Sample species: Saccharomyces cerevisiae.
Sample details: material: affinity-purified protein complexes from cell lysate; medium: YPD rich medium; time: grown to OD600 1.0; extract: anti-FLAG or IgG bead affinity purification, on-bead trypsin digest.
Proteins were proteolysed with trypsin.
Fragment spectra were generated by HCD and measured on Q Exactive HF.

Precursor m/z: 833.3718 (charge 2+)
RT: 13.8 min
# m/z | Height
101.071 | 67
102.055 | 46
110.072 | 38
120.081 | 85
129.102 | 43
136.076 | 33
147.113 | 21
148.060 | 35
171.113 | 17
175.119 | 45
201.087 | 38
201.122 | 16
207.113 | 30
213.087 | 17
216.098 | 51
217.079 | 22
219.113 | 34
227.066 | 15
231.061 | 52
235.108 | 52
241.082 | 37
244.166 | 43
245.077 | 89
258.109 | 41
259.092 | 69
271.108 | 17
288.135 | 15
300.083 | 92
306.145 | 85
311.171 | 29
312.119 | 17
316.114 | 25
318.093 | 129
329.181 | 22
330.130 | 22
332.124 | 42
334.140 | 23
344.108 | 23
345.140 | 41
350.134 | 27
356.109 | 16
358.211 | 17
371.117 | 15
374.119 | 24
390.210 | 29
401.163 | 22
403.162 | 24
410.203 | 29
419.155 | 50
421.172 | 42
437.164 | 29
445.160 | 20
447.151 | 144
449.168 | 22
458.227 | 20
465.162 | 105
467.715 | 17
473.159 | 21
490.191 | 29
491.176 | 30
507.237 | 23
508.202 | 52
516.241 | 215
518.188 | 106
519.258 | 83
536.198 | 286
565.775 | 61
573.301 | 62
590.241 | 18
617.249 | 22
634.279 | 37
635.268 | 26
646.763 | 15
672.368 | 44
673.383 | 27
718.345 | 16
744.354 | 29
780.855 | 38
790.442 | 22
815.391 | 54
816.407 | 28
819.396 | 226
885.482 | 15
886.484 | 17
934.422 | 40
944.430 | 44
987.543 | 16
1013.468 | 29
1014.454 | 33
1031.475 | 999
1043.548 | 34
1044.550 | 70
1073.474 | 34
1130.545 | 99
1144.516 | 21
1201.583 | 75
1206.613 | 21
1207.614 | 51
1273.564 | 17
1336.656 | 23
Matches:
1) DDSFAVPDGKDENTR (99%)
Bond coverage: 11 of 14; Protein: Dicarboxylic amino acid permease (DIP5, P53388); Protein positions: 67-81; Species: Saccharomyces cerevisiae; Measured neutral mass: 1664.729 Da; Order taken from the database: G9-K10, N13-T14
Ion assignments: [(102.055, "imm. E"), (120.081, "imm. F"), (171.113, "int. AV"), (175.119, "y1+"), (207.113, "int. SF-CO"), (213.087, "int. PD"), (216.098, "int. NT"), (219.113, "int. FA"), (227.066, "int. DE-H2O"), (231.061, "b2+"), (235.108, "int. SF"), (245.077, "int. DE"), (288.135, "int. SFA-H2O"), (300.083, "b3-H2O+"), (306.145, "int. SFA"), (318.093, "b3+"), (332.124, "int. DSF-H2O"), (345.140, "int. ENT"), (350.134, "int. DSF"), (390.210, "y3+"), (410.203, "y7++"), (421.172, "int. DSFA"), (437.164, "a4+"), (447.151, "b4-H2O+"), (465.162, "b4+"), (467.715, "y8++"), (507.237, "y9-H2O++"), (508.202, "a5+"), (516.241, "y9++"), (518.188, "b5-H2O+"), (519.258, "y4+"), (536.198, "b5+"), (565.775, "y10++"), (634.279, "y5+"), (635.268, "b6+"), (718.345, "y13++"), (819.396, "y7+"), (934.422, "y8+"), (1013.468, "y9-H2O+"), (1014.454, "b10-H2O+"), (1031.475, "y9+"), (1130.545, "y10+"), (1201.583, "y11+")]